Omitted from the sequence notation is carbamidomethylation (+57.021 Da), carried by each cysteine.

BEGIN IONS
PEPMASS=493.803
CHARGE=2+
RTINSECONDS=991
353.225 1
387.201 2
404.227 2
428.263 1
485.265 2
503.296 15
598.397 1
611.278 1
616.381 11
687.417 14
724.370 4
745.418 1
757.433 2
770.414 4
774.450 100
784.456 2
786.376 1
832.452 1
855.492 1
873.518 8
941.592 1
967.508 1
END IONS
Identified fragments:
404.227: y3+
503.296: y4+
616.381: y5+
687.417: y6+
774.450: y7+
873.518: y8+
387.201: y3-NH3+
Ranking: {"LVSAIVQTR": 0.99}
Modifications: none | Elemental formula: C43H79N13O13 | Monoisotopic mass: 985.5920 Da | Cleavages seen: 6 of 8 | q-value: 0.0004 | Precursor neutral mass: 985.591 Da | Stretches of unproven order: Q7-R9

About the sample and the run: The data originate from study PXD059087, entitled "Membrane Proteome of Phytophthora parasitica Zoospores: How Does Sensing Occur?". Taxon: Phytophthora nicotianae. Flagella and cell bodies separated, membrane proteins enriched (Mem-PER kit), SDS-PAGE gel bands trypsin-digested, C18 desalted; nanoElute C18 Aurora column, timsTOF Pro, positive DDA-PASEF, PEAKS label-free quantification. Experimental condition: material: zoospore flagella membrane fraction; time: zoospore stage; medium: V8 liquid medium, then 2% water agar for 7 days, zoospores released in water; extract: membrane-enriched (Mem-PER), SDS-PAGE gel band in-gel tryptic digest. Digested with trypsin. Mass spectrometer: timsTOF Pro.